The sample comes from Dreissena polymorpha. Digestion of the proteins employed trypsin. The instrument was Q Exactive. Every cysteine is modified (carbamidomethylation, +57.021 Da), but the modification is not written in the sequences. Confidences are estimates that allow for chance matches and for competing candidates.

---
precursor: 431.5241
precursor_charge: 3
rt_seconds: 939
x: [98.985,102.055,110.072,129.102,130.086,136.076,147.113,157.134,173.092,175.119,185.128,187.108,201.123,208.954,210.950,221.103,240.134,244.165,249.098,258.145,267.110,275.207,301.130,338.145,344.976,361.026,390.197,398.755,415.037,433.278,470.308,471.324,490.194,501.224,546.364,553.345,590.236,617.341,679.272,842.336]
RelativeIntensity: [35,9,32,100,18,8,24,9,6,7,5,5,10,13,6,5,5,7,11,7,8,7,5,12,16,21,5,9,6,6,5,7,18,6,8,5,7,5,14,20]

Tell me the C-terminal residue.
Lysine (K).

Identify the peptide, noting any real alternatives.
LAEHYCENEK, confident

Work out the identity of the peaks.
y1 = 147.113; y3 = 390.197; y5 = 679.272; y6 = 842.336; y7(2+) = 490.194; y9(2+) = 590.236; b2 = 185.128; y1-18 = 129.102; y1-17 = 130.086; y2-18 = 258.145; y4-18 = 501.224; a2 = 157.134; int. AEH = 338.145; E immonium = 102.055; H immonium = 110.072; Y immonium = 136.076

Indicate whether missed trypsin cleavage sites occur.
None were missed.